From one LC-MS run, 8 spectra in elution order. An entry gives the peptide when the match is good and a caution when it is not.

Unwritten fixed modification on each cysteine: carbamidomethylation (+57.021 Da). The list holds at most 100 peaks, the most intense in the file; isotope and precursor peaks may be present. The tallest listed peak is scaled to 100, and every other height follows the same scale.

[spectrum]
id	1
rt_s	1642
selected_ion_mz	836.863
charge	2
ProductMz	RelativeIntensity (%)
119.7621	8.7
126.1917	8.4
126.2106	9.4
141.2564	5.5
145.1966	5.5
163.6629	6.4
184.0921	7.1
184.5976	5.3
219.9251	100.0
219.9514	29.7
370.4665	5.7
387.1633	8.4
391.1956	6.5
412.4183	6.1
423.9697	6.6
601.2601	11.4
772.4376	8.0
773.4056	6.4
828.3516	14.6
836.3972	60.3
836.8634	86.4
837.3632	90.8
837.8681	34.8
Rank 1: RDDVDVGASHDDSER
Confidence: 0.60
Identified fragments:
b(3): 387.1633
y(3): 391.1956
b(5): 601.2601
parent-NH3²⁺: 828.3516
parent²⁺: 836.8634
parent²⁺ iso1: 837.3632
parent²⁺ iso2: 837.8681

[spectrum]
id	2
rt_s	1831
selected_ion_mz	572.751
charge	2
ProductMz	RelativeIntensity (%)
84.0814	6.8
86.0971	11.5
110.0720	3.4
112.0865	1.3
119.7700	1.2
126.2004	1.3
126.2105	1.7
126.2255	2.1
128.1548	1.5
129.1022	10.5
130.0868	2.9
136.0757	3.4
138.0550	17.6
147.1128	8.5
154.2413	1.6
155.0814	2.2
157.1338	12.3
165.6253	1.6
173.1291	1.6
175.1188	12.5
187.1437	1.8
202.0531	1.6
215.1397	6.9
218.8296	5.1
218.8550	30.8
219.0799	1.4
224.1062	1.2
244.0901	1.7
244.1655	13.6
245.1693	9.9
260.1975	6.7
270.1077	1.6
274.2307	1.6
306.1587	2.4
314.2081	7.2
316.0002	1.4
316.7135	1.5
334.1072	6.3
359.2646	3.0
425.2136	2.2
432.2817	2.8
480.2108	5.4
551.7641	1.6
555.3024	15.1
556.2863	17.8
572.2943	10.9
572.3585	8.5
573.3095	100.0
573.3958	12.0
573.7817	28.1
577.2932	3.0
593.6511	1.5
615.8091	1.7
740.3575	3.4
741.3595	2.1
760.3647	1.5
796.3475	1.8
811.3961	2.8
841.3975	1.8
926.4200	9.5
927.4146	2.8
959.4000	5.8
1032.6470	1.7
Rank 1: AM[Oxidation]DAYETATR
Confidence: 0.99
Bond coverage: 5 of 9; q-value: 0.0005
Identified fragments:
immonium R-NH3: 112.0865
immonium Y: 136.0757
b(2)-CH4SO: 155.0814
y(1): 175.1188
b(2): 219.0799
b(3)-CH4SO: 270.1077
b(3): 334.1072
y(5): 577.2932
y(6): 740.3575
y(6) iso1: 741.3595
y(7): 811.3961
y(8): 926.4200

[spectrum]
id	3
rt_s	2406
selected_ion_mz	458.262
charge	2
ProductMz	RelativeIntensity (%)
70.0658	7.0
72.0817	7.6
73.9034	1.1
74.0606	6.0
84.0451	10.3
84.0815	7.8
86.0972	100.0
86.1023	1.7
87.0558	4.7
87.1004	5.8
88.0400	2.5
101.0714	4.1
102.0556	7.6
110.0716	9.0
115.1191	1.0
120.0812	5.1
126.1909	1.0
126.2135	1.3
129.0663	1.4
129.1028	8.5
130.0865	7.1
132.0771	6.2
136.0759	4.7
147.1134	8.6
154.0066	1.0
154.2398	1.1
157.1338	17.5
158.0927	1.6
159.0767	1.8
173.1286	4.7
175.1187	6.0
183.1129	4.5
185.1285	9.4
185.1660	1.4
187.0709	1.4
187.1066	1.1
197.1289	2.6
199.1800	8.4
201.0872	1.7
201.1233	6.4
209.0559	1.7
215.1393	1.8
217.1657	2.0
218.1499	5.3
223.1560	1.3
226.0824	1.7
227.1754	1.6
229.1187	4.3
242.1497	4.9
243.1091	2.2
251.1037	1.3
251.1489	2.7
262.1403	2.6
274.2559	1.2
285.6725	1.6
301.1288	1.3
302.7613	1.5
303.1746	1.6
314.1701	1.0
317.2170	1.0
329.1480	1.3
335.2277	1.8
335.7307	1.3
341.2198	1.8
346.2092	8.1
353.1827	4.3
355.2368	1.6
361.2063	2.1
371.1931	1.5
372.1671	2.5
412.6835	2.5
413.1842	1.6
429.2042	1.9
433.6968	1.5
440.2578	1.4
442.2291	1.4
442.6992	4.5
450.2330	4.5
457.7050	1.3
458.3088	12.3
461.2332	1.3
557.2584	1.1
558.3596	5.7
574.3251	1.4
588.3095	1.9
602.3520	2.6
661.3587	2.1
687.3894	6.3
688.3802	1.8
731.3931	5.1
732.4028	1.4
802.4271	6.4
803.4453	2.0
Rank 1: LAELQVDK
Confidence: 0.99
Bond coverage: 6 of 7; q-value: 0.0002
Identified fragments:
immonium V: 72.0817
immonium E-H2O: 84.0451
immonium K-NH3: 84.0815
immonium L/I: 86.0972
immonium L/I iso1: 87.1004
immonium D: 88.0400
immonium Q: 101.0714
immonium E: 102.0556
y(1)-H2O: 129.1028
y(1)-NH3: 130.0865
y(1): 147.1134
a(2): 157.1338
b(2): 185.1285
int(AE): 201.0872
int(LQ): 242.1497
y(2): 262.1403
b(3): 314.1701
int(LQV): 341.2198
int(ELQ-H2O): 353.1827
y(3): 361.2063
int(ELQ): 371.1931
int(AELQ): 442.2291
y(5): 602.3520
y(6): 731.3931
y(6) iso1: 732.4028
y(7): 802.4271

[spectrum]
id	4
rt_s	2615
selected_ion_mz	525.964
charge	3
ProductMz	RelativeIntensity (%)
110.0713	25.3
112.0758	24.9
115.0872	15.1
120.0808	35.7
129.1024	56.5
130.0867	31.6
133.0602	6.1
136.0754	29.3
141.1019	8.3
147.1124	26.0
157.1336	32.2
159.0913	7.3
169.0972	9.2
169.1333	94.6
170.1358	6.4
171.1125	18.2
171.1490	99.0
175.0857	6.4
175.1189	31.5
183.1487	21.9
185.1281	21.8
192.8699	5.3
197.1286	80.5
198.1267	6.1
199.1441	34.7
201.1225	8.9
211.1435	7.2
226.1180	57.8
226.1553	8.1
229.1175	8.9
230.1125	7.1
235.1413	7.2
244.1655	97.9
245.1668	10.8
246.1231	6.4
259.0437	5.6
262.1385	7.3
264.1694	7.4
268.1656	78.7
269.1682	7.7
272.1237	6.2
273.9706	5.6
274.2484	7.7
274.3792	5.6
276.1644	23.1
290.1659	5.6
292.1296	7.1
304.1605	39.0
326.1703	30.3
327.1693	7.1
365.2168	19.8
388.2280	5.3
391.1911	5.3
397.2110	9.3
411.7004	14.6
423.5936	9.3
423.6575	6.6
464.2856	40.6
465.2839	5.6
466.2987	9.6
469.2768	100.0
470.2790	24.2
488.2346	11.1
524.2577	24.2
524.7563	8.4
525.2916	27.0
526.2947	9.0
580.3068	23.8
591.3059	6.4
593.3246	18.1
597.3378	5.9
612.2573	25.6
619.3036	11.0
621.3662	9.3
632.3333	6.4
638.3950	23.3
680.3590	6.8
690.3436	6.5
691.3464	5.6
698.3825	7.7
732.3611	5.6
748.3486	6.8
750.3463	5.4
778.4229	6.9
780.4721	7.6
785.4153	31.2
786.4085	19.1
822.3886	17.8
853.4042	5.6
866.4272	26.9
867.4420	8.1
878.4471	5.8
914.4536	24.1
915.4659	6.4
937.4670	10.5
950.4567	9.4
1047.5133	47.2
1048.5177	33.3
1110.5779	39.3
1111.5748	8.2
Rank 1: VVPVAPVESTQPQPK
Confidence: 0.99
Bond coverage: 10 of 14; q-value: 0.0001
Identified fragments:
y(1)-H2O: 129.1024
y(1)-NH3: 130.0867
y(1): 147.1124
a(2): 171.1490
b(2): 199.1441
y(2)-H2O: 226.1553
y(4)²⁺: 235.1413
y(2): 244.1655
y(2) iso1: 245.1668
int(PVA): 268.1656
int(PVA) iso1: 269.1682
int(PVE): 326.1703
int(PVAP): 365.2168
int(APVE): 397.2110
int(PVAPV): 464.2856
b(5): 466.2987
y(4): 469.2768
y(4) iso1: 470.2790
y(5)-NH3: 580.3068
y(11)²⁺: 591.3059
int(PVAPVE): 593.3246
y(5): 597.3378
y(12)-NH3²⁺: 632.3333
y(6): 698.3825
y(7): 785.4153
y(8): 914.4536
y(10): 1110.5779
y(10) iso1: 1111.5748

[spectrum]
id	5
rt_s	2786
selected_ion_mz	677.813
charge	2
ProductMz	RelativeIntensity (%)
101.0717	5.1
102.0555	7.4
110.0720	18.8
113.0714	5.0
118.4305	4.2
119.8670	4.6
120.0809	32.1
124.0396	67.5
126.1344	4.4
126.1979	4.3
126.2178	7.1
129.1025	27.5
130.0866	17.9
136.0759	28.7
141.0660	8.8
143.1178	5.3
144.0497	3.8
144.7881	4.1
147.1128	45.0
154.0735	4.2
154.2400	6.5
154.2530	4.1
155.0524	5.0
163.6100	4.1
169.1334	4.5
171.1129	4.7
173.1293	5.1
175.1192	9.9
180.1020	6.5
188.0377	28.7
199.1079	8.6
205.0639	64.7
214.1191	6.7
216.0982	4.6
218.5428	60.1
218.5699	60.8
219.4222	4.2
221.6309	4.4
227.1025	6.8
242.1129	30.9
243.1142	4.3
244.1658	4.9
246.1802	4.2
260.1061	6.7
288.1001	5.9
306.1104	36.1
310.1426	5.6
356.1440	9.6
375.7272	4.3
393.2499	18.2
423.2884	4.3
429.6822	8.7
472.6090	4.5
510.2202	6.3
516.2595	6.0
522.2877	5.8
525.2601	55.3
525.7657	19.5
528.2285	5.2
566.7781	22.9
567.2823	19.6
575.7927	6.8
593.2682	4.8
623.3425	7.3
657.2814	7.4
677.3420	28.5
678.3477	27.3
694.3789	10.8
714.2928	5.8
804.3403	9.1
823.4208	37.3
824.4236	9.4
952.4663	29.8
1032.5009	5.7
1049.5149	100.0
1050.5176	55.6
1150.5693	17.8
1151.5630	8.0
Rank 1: GM[Oxidation]TPEEATEFVK
Confidence: 0.99
Bond coverage: 10 of 11; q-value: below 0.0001
Identified fragments:
immonium E: 102.0555
immonium F: 120.0809
y(1)-H2O: 129.1025
y(1)-NH3: 130.0866
b(2)-CH4SO: 141.0660
y(1): 147.1128
int(TP-CO): 171.1129
int(TP): 199.1079
b(2): 205.0639
int(PE): 227.1025
b(3)-CH4SO: 242.1129
b(3)-CH4SO iso1: 243.1142
y(2): 246.1802
b(3)-H2O: 288.1001
b(3): 306.1104
int(PEE): 356.1440
y(3): 393.2499
y(9)-H2O²⁺: 516.2595
y(4): 522.2877
y(9)²⁺: 525.2601
y(9)²⁺ iso1: 525.7657
int(PEEAT): 528.2285
y(10)-H2O²⁺: 566.7781
y(10)-H2O²⁺ iso1: 567.2823
y(10)²⁺: 575.7927
y(5): 623.3425
y(6): 694.3789
y(7): 823.4208
y(7) iso1: 824.4236
y(8): 952.4663
y(9)-NH3: 1032.5009
y(9): 1049.5149
y(9) iso1: 1050.5176
y(10): 1150.5693
y(10) iso1: 1151.5630

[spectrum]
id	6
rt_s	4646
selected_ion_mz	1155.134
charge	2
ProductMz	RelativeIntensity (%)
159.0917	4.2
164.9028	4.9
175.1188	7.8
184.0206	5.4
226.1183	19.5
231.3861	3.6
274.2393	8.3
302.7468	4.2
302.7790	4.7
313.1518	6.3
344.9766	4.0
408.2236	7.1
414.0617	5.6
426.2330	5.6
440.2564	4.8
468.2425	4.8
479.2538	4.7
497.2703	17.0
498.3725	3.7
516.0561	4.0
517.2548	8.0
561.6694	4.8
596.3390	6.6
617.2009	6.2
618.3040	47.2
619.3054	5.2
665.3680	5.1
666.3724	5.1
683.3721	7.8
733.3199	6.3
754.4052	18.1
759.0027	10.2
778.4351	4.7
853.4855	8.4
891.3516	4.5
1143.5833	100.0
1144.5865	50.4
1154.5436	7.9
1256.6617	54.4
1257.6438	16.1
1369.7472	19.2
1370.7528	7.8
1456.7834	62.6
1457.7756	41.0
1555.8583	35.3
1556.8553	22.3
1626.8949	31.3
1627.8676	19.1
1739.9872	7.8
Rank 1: SGLPAGSLAVSILPVTLDTPMNR
Confidence: 0.99
Bond coverage: 12 of 22; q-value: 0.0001
Identified fragments:
y(1): 175.1188
int(PAG): 226.1183
int(PAGS): 313.1518
b(5)-H2O: 408.2236
b(5): 426.2330
int(PAGSLA): 497.2703
y(4): 517.2548
y(5): 618.3040
y(5) iso1: 619.3054
b(8)-H2O: 665.3680
b(8): 683.3721
y(6): 733.3199
b(9): 754.4052
y(14)²⁺: 778.4351
b(10): 853.4855
y(10): 1143.5833
y(10) iso1: 1144.5865
y(11): 1256.6617
y(12): 1369.7472
y(12) iso1: 1370.7528
y(13): 1456.7834
y(13) iso1: 1457.7756
y(14): 1555.8583
y(14) iso1: 1556.8553
y(15): 1626.8949
y(16): 1739.9872

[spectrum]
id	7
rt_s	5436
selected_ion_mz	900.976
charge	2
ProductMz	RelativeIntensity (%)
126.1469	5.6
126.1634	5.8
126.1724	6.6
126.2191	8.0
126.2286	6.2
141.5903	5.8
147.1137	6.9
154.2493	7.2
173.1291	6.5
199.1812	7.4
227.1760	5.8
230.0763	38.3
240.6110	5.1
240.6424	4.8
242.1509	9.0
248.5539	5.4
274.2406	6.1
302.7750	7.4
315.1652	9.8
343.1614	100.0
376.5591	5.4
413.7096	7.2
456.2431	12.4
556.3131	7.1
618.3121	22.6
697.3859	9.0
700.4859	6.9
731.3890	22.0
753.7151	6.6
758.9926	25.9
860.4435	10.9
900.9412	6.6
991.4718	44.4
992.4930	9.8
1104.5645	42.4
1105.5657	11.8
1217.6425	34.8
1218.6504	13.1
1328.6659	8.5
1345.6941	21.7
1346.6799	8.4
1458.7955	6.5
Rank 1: NDLIQLLMELGEEGVK
Confidence: 0.99
Bond coverage: 10 of 15; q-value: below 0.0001
Identified fragments:
y(1): 147.1137
int(LI-CO): 199.1812
int(LI): 227.1760
b(2): 230.0763
int(IQ): 242.1509
a(3): 315.1652
b(3): 343.1614
b(4): 456.2431
y(6): 618.3121
b(6): 697.3859
y(7): 731.3890
y(8): 860.4435
y(9): 991.4718
y(10): 1104.5645
y(10) iso1: 1105.5657
y(11): 1217.6425
y(11) iso1: 1218.6504
y(12)-NH3: 1328.6659
y(12): 1345.6941
y(13): 1458.7955

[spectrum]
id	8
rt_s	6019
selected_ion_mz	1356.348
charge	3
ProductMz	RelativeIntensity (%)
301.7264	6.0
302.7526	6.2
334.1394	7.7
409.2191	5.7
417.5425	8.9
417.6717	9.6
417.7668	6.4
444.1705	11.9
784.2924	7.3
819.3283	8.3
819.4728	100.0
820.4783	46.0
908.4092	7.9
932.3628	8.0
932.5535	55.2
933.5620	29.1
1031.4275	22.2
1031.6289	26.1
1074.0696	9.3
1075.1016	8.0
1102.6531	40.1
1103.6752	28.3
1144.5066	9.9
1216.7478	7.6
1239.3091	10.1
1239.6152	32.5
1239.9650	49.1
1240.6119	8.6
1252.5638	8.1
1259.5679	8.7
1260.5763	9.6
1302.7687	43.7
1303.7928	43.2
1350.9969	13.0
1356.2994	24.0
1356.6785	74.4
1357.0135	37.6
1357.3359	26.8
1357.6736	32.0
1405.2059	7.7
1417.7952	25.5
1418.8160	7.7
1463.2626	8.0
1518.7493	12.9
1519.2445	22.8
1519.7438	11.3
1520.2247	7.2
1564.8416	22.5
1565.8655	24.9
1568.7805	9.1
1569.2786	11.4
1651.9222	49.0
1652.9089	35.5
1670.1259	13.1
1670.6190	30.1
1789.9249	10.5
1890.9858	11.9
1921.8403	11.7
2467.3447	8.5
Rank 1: STYPGSSDHVIDFQSWIGSLTHSFDSLAVLPSILSFR
Confidence: 0.90
Bond coverage: 14 of 36; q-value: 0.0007
Identified fragments:
b(3)-H2O: 334.1394
y(3): 409.2191
int(PGSSD): 444.1705
y(7): 819.4728
y(7) iso1: 820.4783
b(9): 932.3628
y(8): 932.5535
y(8) iso1: 933.5620
b(10): 1031.4275
y(9): 1031.6289
y(20)²⁺: 1074.0696
y(10): 1102.6531
b(11): 1144.5066
b(12): 1259.5679
b(12) iso1: 1260.5763
y(12): 1302.7687
y(13): 1417.7952
y(14): 1564.8416
y(15): 1651.9222

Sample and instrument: The sample is from Drosophila melanogaster. Dissected flight muscle (30 flies per sample) processed with iST kit (trypsin); peptides separated on 25 cm C18 nanoLC column, 100 min gradient; Q Exactive HF, data-dependent top-10 acquisition, label-free. Sample details: material: flight muscle. The proteins had been digested by trypsin. Instrument: Q Exactive HF; fragmentation: HCD.